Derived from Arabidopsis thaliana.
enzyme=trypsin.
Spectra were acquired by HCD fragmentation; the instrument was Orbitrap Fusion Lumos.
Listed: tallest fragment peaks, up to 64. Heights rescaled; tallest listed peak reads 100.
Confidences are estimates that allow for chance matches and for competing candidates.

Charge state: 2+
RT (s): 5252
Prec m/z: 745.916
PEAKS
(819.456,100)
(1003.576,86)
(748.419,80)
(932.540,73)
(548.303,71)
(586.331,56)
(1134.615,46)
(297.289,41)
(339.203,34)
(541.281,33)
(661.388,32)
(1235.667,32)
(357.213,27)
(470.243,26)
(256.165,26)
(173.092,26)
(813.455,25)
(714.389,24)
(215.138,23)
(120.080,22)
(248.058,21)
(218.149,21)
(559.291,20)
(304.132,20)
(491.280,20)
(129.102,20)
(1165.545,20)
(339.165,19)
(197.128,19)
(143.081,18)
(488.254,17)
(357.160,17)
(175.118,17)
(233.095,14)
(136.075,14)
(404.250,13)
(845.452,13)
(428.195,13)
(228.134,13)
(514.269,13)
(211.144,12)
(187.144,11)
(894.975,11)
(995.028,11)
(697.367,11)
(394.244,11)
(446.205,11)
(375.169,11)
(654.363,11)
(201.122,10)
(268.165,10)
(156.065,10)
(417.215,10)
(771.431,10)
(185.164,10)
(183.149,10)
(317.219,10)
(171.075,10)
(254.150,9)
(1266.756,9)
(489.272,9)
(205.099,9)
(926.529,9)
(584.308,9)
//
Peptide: AALTMALASIGSSVAK
Confidence: secure, 99%
Mods: none | Elemental formula: C64H115N17O21S | Monoisotopic mass: 1489.8174 Da | Matched intensity: 63% | Backbone bonds with an ion: 13 of 15 | Termini: one end was not made by the enzyme | Residues whose order the peaks leave open: A15-K16
Ion assignments: y1-H2O 129.10 | b2 143.08 | internal LT-CO 187.14 | internal LT-H2O 197.13 | y2-NH3 201.12 | internal TM-CO 205.10 | internal LT 215.14 | y2 218.15 | internal TM 233.10 | b3 256.17 | internal TMA 304.13 | y3 317.22 | b4-H2O 339.20 | b4 357.21 | y4 404.25 | internal ALTM 417.22 | b5-H2O 470.24 | b5 488.25 | y5 491.28 | b6-H2O 541.28 | y6 548.30 | b6 559.29 | b7-H2O 654.36 | y7 661.39 | y8 748.42 | y9 819.46 | y10 932.54 | y11 1003.58 | y12 1134.62 | y13 1235.67